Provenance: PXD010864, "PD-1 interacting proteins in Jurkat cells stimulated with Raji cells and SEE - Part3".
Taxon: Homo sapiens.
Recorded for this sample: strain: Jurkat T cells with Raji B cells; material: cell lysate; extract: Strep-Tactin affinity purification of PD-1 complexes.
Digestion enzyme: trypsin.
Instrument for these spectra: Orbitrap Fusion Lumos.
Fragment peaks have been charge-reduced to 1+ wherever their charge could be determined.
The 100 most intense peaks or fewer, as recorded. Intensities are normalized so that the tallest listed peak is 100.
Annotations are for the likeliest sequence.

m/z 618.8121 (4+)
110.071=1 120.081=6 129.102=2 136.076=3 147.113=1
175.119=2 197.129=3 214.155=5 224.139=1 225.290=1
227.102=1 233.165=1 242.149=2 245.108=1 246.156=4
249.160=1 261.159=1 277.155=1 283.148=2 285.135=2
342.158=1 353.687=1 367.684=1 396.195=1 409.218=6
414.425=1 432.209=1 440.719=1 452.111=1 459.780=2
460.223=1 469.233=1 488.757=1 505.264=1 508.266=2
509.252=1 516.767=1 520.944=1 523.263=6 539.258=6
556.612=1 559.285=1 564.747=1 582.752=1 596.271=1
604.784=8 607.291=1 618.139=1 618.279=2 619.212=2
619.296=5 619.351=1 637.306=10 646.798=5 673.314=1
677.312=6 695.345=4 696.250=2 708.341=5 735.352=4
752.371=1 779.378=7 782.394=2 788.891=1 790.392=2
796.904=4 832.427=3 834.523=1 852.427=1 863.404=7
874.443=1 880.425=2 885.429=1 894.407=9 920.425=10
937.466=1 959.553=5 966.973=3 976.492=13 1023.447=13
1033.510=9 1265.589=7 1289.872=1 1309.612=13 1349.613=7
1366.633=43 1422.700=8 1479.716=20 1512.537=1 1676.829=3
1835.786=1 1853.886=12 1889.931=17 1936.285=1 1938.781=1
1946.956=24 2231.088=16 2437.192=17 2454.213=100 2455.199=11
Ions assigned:
110.071  immonium H
120.081  immonium F
136.076  immonium Y
175.119  y1
214.155  a2
224.139  b2-18
227.102  internal PE
233.165  internal LF-28
242.149  b2
246.156  y2
261.159  internal LF
285.135  internal FH
367.684  b6-18^2
409.218  y3
432.209  b7-17^2
440.719  b7^2
508.266  b4-18
509.252  b4-17
523.263  y4
596.271  y10-17^2
604.784  y10^2
637.306  y5
695.345  y18^3
708.341  y6
735.352  b6-17
752.371  b6
779.378  y7
796.904  y14^2
852.427  y15-17^2
863.404  b7-17
874.443  b15-17^2
880.425  b7
894.407  y8
966.973  b17-17^2
976.492  b8-17
1023.447  y9
1033.510  y18-18^2
1265.589  y11
1349.613  y12-17
1366.633  y12
1479.716  y13
1676.829  b14-17
1946.956  y17
2231.088  y19
Suggested sequence: QLFHPEQLITGK[Carbamidomethyl]EDAANNYAR [0.80]